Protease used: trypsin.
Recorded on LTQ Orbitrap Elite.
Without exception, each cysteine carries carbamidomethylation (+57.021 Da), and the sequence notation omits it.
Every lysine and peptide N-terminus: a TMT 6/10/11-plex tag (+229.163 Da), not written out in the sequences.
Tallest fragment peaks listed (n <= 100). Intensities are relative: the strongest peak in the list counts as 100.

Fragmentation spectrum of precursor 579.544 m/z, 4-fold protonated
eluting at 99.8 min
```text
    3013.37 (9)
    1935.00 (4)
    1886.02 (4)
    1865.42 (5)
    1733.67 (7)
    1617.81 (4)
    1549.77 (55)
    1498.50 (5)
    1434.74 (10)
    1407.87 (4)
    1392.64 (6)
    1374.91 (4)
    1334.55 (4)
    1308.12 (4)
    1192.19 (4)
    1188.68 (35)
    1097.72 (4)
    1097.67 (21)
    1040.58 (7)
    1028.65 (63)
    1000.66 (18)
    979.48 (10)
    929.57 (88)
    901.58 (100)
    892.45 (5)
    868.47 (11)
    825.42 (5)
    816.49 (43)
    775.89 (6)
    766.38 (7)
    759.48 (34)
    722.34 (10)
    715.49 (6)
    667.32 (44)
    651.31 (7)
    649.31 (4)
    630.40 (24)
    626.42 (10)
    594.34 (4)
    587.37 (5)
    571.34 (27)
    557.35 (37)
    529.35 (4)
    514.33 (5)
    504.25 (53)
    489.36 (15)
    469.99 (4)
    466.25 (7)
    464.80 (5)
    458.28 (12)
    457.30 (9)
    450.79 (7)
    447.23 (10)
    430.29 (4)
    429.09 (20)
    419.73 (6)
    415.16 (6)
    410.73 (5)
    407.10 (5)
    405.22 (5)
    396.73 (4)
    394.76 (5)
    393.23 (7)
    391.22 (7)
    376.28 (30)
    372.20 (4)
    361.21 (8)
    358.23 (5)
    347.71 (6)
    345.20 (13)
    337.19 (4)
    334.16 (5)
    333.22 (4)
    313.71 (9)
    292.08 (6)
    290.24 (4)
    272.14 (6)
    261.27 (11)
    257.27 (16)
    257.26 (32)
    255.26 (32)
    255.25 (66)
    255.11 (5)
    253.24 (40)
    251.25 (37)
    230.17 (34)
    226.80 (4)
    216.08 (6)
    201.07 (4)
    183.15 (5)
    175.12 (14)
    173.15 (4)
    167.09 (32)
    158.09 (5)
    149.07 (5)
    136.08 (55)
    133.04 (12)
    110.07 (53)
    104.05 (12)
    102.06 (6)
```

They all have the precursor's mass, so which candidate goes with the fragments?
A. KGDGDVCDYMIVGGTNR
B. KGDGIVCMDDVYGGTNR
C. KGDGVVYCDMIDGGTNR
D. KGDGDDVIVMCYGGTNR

KGDGIVCMDDVYGGTNR, listed as B. Matches among the b and y ions: 5 for A, 13 for B, 6 for C and 7 for D.

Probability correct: 0.99
Ions assigned: 175.12 is y1 | 447.23 is y4 | 504.25 is y5 | 667.32 is y6 | 334.16 is y6++ | 766.38 is y7 | 759.48 is b3 | 816.49 is b4 | 929.57 is b5 | 1028.65 is b6 | 1188.68 is b7 | 1434.74 is b9 | 1549.77 is b10 | 158.09 is y1-NH3 | 272.14 is y2-NH3 | 372.20 is y3-H2O | 649.31 is y6-H2O | 901.58 is a5 | 1000.66 is a6 | 407.10 is int. CMD | 104.05 is immonium M | 133.04 is immonium C(cam) | 136.08 is immonium Y | 230.17 is tag ion